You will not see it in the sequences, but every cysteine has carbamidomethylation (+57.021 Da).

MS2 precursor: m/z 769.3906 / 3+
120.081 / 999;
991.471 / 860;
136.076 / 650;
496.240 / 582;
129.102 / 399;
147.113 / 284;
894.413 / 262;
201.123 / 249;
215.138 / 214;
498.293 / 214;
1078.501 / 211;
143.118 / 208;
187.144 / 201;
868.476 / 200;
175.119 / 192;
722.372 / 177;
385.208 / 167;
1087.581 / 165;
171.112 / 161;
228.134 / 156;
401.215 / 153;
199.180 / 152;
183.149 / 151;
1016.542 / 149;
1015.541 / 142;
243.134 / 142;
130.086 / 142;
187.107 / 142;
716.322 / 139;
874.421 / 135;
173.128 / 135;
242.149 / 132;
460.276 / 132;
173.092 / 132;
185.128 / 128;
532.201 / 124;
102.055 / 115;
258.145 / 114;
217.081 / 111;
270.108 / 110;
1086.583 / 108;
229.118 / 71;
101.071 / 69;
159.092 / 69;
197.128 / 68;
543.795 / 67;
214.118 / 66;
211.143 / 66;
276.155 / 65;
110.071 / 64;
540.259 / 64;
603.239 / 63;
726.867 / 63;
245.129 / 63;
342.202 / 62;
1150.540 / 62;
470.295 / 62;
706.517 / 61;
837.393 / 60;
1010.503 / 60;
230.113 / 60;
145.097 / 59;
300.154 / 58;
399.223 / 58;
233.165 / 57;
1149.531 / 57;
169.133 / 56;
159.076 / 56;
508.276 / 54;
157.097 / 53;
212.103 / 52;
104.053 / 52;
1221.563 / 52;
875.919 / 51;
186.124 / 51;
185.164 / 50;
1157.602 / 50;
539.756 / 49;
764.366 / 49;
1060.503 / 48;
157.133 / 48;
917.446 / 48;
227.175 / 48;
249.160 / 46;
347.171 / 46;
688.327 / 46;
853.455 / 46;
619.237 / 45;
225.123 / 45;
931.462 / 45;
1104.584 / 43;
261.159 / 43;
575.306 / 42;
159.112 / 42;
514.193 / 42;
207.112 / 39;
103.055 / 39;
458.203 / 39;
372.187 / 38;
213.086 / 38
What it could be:
1) LGVDIIEAGFAAASPGDFDAIEK 0.99
Modifications: none | Monoisotopic mass: 2305.1478 Da | Intensity explained: 64% | Bonds covered: 16 of 22 | Stretches of unproven order: L1-G2, V3-D4, I6-G9, A20-I21
Matched peaks: imm(E) 102.055, imm(F) 120.081, y1-H2O+ 129.102, y1-NH3+ 130.086, a2+ 143.118, y1+ 147.113, GV internal 157.097, AI-CO internal 157.133, AS internal 159.076, b2+ 171.112, AI internal 185.128, II-CO internal 199.180, DI-CO internal 201.123, AAS-H2O internal 212.103, AAA internal 214.118, IE-CO internal 215.138, IE-H2O internal 225.123, II internal 227.175, DI internal 229.118, AAS internal 230.113, IE internal 243.134, y2-H2O+ 258.145, PGD internal 270.108, y2+ 276.155, DAI internal 300.154, DII internal 342.202, AGFA internal 347.171, b4+ 385.208, y4+ 460.276, a5+ 470.295, y9++ 496.240, b5+ 498.293, PGDFD internal 532.201, y10++ 539.756, y10++ isotope 540.259, y5+ 575.306, PGDFDA internal 603.239, y6+ 722.372, y7+ 837.393, b9+ 868.476, y8+ 894.413, y9+ 991.471, b10+ 1015.541, b10+ isotope 1016.542, y10-H2O+ 1060.503, y10+ 1078.501, b11+ 1086.583, y11+ 1149.531, y11+ isotope 1150.540

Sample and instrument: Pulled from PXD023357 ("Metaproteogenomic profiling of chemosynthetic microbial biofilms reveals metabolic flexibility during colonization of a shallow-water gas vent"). Experimental condition: organism: microbial mat metagenome (Epsilon- and Gammaproteobacteria); material: filamentous microbial biofilm; setting: shallow-water marine gas vent, about 3 m depth; extract: total protein, Laemmli buffer and urea, in-gel trypsin digest; method: label-free nanoLC-MS/MS, C18, Q Exactive HF, data-dependent acquisition. Proteolysis was carried out with trypsin.